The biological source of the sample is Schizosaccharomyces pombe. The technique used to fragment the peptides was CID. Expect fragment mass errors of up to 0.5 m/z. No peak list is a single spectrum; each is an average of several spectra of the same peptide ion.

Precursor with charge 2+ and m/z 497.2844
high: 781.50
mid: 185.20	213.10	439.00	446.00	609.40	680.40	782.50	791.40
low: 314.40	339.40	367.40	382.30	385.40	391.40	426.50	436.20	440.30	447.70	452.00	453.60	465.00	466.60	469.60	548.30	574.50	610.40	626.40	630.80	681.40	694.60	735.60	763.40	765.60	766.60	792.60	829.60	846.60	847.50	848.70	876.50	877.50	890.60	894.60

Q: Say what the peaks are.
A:
609.40 y5
680.40 y6
781.50 y7
391.40 y7(2+)
447.70 y8(2+)
213.10 b2
314.40 b3
382.30 y7-H2O(2+)
439.00 y8-H2O(2+)
367.40 b4-H2O
185.20 a2
610.40 y5 isotope
681.40 y6 isotope
782.50 y7 isotope

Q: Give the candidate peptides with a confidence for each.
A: VITAYEVAK - almost certain, 99%